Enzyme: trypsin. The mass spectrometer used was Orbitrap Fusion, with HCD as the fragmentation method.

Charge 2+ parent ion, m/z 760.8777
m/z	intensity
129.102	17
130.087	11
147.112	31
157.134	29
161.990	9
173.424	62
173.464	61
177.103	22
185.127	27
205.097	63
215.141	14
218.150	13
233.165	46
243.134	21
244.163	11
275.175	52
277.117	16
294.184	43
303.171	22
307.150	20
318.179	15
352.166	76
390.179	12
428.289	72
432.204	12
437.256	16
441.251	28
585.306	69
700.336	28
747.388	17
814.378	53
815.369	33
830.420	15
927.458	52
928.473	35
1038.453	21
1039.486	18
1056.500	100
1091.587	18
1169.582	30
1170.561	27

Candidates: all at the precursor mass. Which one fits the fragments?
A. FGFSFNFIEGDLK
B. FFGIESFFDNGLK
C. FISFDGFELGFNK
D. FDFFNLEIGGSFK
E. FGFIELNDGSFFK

FGFIELNDGSFFK, choice E. b and y ions that find a matching peak: 5 for A, 6 for B, 3 for C, 2 for D and 11 for E.

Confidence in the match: 0.99
Annotated peaks:
129.102 → y1-H2O
130.087 → y1-NH3
147.112 → y1
177.103 → a2
205.097 → b2
215.141 → int IE-CO
243.134 → int IE
294.184 → y2
318.179 → int GFI
352.166 → b3
441.251 → y3
585.306 → y5
700.336 → y6
814.378 → y7
927.458 → y8
1039.486 → y9-NH3
1056.500 → y9
1169.582 → y10